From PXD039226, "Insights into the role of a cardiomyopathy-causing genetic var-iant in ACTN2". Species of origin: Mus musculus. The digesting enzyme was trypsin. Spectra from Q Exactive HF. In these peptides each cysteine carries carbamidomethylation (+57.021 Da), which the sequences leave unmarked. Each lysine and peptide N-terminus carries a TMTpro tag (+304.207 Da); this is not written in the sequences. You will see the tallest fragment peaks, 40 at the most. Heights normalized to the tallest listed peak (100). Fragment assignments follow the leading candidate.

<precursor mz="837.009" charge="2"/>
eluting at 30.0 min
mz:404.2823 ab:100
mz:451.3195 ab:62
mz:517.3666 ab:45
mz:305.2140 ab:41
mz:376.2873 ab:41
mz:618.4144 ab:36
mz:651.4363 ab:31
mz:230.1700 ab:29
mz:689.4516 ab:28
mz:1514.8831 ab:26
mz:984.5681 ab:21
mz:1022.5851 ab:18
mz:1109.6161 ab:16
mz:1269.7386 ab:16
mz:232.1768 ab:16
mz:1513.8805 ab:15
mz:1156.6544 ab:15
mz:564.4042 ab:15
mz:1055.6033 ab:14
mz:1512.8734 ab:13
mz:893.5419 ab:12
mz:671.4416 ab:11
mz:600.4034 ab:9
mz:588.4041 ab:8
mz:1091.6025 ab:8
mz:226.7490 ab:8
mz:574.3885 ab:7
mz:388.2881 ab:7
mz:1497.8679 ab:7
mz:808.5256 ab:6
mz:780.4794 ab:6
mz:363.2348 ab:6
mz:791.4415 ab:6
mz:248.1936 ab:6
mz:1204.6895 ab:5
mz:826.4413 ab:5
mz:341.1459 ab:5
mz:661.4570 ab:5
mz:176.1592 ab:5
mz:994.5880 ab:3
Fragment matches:
- y1, 451.3195
- y2, 564.4042
- y3, 651.4363
- y4, 780.4794
- y6, 984.5681
- y7, 1055.6033
- y8, 1156.6544
- y9, 1269.7386
- b1, 404.2823
- b2, 517.3666
- b3, 618.4144
- b4, 689.4516
- b6, 893.5419
- b7, 1022.5851
- b8, 1109.6161
- b3-H2O, 600.4034
- b4-H2O, 671.4416
- b8-H2O, 1091.6025
- b9-H2O, 1204.6895
- a1, 376.2873
- a4, 661.4570
- a7, 994.5880
- cleaved tag, 305.2140
Likeliest peptide: VLTAFGESIK
ID confidence: very high
Modified residues: only the fixed ones
Share of listed intensity explained: 76%
Cleavages seen: 8 of 9
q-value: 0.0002
Protein match: Hemoglobin subunit epsilon-Y2 (Hbb-y, P02104)
Location: 68-77
Organism: Mus musculus
Measured neutral mass: 1672.003 Da
Residues the ladder does not order: F5-G6